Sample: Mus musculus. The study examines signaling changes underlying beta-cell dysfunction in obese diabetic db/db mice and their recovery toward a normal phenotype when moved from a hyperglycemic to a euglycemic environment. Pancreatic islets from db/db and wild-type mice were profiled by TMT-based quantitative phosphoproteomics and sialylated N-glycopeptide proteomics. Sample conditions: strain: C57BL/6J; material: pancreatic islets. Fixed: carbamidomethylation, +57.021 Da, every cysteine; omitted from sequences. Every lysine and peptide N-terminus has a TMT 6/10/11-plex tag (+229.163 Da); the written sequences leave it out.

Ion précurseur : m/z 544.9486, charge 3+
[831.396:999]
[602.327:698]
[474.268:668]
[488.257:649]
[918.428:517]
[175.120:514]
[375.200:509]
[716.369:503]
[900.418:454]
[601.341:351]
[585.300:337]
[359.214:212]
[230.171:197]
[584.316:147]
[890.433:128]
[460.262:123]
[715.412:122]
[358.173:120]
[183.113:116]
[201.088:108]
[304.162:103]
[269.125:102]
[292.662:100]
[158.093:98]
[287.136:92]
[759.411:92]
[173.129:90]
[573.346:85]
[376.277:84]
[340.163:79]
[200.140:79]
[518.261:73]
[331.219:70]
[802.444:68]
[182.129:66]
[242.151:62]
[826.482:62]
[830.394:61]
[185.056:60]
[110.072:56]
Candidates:
1. Q(+0.98)ELN(+0.98)DSLQVAER	secure, 99%
Modified residues: deamidation on Q1 and deamidation on N4; Mass error: +2.1 ppm; Backbone bonds with an ion: 11 of 11; Protein match: Clusterin (Clu, Q06890); Species: Mus musculus; Neutral mass: 1631.824 Da; Order not fixed by the main ion series: none
Assigned peaks: 831.396 = b5, 602.327 = y5, 474.268 = y4, 488.257 = b2, 918.428 = b6, 175.120 = y1, 375.200 = y3, 716.369 = b4, 900.418 = b6-H2O, 601.341 = b3, 585.300 = y5-NH3, 359.214 = b1, 230.171 = intact tag, 584.316 = b3-NH3, 890.433 = a6, 460.262 = a2, 715.412 = y6, 358.173 = y3-NH3, 201.088 = internal AE, 304.162 = y2, 292.662 = y5-H2O^2, 158.093 = y1-NH3, 287.136 = y2-NH3, 573.346 = a3, 331.219 = a1, 802.444 = y7, 242.151 = internal LQ